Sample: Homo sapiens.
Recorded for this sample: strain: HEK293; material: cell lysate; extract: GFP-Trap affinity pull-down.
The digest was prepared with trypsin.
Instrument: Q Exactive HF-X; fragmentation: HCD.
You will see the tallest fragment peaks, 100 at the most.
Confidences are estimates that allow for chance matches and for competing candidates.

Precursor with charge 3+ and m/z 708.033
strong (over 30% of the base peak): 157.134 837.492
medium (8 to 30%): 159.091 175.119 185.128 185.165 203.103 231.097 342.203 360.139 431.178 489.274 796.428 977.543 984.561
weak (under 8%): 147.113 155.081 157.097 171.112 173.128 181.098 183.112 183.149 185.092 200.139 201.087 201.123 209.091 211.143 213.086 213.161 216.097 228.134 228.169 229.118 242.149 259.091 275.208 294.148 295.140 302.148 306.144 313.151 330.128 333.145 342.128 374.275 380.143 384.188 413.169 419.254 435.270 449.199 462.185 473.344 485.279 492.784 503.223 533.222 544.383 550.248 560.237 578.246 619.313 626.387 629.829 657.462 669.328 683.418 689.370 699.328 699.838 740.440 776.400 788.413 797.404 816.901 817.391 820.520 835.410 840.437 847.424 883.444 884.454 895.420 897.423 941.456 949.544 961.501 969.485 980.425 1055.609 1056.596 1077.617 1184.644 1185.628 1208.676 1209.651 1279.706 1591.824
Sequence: ALGDSSPSQAMQEYIAVVKK (prob. 99%)
Modifications: none | Molecular formula: C92H152N24O31S | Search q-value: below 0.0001 | Source protein: Acyl-CoA-binding domain-containing protein 6 (ACBD6, Q9BR61) | Residues: 101-120 | Taxon: Homo sapiens | Order not fixed by the main ion series: A1-L2, D4-S6, P7-Q9, Q12-E13
Explained peaks: 147.11 -> y1 | 157.13 -> a2 | 185.13 -> b2 | 242.15 -> b3 | 275.21 -> y2 | 295.14 -> internal PSQ-18 | 313.15 -> internal PSQ | 374.28 -> y3 | 384.19 -> internal PSQA | 473.34 -> y4 | 544.38 -> y5 | 657.46 -> y6 | 796.43 -> y14^2 | 820.52 -> y7 | 969.49 -> y18^2 | 1077.62 -> y9 | 1208.68 -> y10 | 1279.71 -> y11
Likely co-fragmented peptide: TEEAFPGGPLGALR (2+), giving 175.12 -> y1 | 231.10 -> b2 | 360.14 -> b3 | 431.18 -> b4 | 578.25 -> b5 | 683.42 -> y7 | 740.44 -> y8 | 837.49 -> y9 | 984.56 -> y10 | 1184.64 -> y12